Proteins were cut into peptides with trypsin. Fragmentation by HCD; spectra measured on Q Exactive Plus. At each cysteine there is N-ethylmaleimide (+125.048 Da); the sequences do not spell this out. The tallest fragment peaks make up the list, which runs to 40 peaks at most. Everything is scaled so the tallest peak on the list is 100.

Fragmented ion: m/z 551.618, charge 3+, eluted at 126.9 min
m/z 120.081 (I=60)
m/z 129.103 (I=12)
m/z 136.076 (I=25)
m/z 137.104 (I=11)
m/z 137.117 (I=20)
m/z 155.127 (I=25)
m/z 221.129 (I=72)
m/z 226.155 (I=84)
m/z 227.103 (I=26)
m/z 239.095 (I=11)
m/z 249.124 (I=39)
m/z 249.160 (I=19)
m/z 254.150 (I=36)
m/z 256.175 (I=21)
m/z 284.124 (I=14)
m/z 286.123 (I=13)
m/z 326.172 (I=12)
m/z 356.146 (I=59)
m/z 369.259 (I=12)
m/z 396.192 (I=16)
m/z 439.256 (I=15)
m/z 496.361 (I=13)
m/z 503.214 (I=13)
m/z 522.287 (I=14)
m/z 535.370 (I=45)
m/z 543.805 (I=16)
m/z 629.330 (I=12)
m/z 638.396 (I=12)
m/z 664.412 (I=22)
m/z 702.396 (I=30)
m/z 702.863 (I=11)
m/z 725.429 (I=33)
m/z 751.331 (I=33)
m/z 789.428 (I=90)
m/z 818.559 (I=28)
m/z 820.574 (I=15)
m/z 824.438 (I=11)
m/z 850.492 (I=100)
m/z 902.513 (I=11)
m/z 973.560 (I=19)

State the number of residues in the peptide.
The peptide is 14 residues long.

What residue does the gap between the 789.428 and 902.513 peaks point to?
The gap comes to 113.085. The residue that fits is leucine or isoleucine (L/I), residue mass 113.084.

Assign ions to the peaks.
155.13  y1 +K(+8)
256.18  y2 +T
369.26  y3 +L
702.40  y6 +SM(ox)V
789.43  y7 +S
902.51  y8 +I
629.33  y11++ +PEE
702.86  y12++ +F
249.12  b2 +TF
396.19  b3 +F
751.33  b6 +PEE
137.12  y1-H2O
226.16  y4-NH3++
638.40  y6-CH4SO
725.43  y7-CH4SO
221.13  a2
227.10  internal PE
356.15  internal PEE
503.21  internal FPEE
120.08  imm F

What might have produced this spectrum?
1) TFFPEEISSM(ox)VLTK(+8), probability 99%

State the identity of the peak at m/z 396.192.
The signal at m/z 396.192 is annotated b3: the first 3 residues (TFF), charge 1+.